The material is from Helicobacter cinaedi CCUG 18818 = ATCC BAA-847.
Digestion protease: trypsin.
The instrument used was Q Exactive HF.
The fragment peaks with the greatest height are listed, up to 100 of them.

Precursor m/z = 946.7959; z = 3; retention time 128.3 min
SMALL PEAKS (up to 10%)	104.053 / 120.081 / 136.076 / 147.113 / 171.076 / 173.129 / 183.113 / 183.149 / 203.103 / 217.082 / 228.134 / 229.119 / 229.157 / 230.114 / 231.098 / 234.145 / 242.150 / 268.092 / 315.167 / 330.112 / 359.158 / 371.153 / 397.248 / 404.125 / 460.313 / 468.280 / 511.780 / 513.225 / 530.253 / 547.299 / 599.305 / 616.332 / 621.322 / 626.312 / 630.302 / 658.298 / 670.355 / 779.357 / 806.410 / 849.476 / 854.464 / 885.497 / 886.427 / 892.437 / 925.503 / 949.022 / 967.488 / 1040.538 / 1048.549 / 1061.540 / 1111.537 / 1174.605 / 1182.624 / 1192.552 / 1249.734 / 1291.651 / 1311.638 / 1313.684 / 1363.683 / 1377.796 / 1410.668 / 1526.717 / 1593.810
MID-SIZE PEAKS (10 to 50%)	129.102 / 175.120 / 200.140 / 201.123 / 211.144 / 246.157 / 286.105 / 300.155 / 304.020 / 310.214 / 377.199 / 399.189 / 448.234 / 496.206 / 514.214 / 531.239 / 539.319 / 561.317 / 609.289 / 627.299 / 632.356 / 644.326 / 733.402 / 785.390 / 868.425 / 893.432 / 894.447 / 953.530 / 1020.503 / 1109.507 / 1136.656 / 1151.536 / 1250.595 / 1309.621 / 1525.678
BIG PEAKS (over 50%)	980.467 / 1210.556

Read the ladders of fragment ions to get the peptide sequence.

Since the precursor at m/z 946.7959 has charge 3+, its neutral mass is 2837.366 Da.

y ladder as read from the C-terminus, with water plus a proton (19.018) as the base:
y1 175.120: +156.102 = R
y2 246.157: +71.037 = A
y3 377.199: +131.042 = M
y4 448.234: +71.035 = A
y5 561.317: +113.083 = L/I
y6 632.356: +71.039 = A
y7 733.402: +101.046 = T
y8 893.432: +160.030 = C(+57.02)
y9 980.467: +87.035 = S
y10 1109.507: +129.040 = E
y11 1210.556: +101.049 = T
y12 1309.621: +99.065 = V
y13 1410.668: +101.047 = T
y14 1525.678: +115.010 = D
Interval from the last y ion to the full peptide (MH+): 1312.70 = an unread stretch

b ladder, read from the N-terminal end, beginning with a proton (1.007):
b2 217.082: +216.075 = possibly D + T, or E + S
b 531.239: +314.157 = possibly K + W, or Q + W
b 644.326: +113.087 = L/I
b 854.464: +210.138 = possibly L/I + P
b 953.530: +99.066 = V
b 1182.624: +229.094 = possibly Q + T
b 1313.684: +131.060 = M

From these steps alone: (216.075 Da)(314.157 Da)L(210.138 Da)V(229.094 Da)MDTVTESC[Carbamidomethyl]TALAMAR. L = Leu or Ile.

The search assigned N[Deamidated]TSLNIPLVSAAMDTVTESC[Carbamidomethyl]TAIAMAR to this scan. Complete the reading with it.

The gap of 216.075 is N[Deamidated]T, calculated 216.075.
The gap of 314.157 is SLN, calculated 314.159.
The gap of 210.138 is PL, calculated 210.137.
The gap of 229.094 is SAA, calculated 229.106.
Total: 2837.361 Da calculated, 2837.366 Da from the precursor.

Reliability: very strong, 98%
Ion assignments: 175.120 -> y1+; 246.157 -> y2+; 377.199 -> y3+; 448.234 -> y4+; 561.317 -> y5+; 632.356 -> y6+; 733.402 -> y7+; 893.432 -> y8+; 980.467 -> y9+; 1109.507 -> y10+; 1210.556 -> y11+; 1309.621 -> y12+; 1410.668 -> y13+; 1525.678 -> y14+; 1311.638 -> y25++; 217.082 -> b2+; 531.239 -> b5+; 644.326 -> b6+; 854.464 -> b8+; 953.530 -> b9+; 1182.624 -> b12+; 1313.684 -> b13+; 1192.552 -> y11-H2O+; 286.105 -> b3-H2O+; 399.189 -> b4-H2O+; 513.225 -> b5-H2O+; 514.214 -> b5-NH3+; 626.312 -> b6-H2O+; 627.299 -> b6-NH3+; 616.332 -> a6+; 173.129 -> SL-CO internal; 183.113 -> SL-H2O internal; 183.149 -> IP-CO internal; 200.140 -> LN-CO internal; 201.123 -> SL internal; 203.103 -> TE-CO internal; 211.144 -> IP internal; 228.134 -> LN internal; 230.114 -> SAA internal; 231.098 -> TE internal; 310.214 -> PLV internal; 315.167 -> SLN internal; 397.248 -> PLVS internal; 468.280 -> PLVSA internal; 539.319 -> PLVSAA internal; 104.053 -> imm M